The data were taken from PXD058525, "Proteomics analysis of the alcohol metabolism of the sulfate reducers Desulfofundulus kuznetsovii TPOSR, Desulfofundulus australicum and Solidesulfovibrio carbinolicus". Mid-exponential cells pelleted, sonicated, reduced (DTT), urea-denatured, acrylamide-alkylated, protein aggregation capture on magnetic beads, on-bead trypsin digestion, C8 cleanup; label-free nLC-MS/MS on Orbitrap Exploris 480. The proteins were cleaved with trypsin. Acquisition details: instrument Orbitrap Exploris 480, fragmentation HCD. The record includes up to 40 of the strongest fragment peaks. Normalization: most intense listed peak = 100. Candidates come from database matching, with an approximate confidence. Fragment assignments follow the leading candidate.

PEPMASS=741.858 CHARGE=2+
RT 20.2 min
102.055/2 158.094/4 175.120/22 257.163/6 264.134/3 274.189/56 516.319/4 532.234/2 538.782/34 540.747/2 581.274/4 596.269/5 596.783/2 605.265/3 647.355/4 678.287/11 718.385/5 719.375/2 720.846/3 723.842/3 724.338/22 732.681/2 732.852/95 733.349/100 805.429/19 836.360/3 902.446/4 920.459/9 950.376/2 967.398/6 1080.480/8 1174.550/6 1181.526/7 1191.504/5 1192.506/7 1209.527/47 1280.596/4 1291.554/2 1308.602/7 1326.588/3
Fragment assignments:
mz,ion
102.055,imm. E
158.094,y1-NH3+
175.120,y1+
257.163,y2-NH3+
264.134,a2+
274.189,y2+
516.319,y4+
532.234,b9-NH3++
538.782,y9++
540.747,b9++
596.269,b10-H2O++
605.265,b10++
647.355,y5+
678.287,b5+
718.385,y6+
732.852,precursor-H2O++
733.349,precursor-NH3++
805.429,y7+
836.360,b7+
902.446,y8-H2O+
920.459,y8+
950.376,b8-NH3+
967.398,b8+
1080.480,b9+
1174.550,y10-NH3+
1181.526,a10+
1191.504,b10-H2O+
1192.506,b10-NH3+
1209.527,b10+
1280.596,a11+
1291.554,b11-NH3+
1308.602,b11+
First choice: QYDRDSAMLEVR - near certain
Modifications: none
Calculated mass: 1481.6933 Da
Backbone bonds with an ion: 9 of 11
Stretches of unproven order: Q1-D3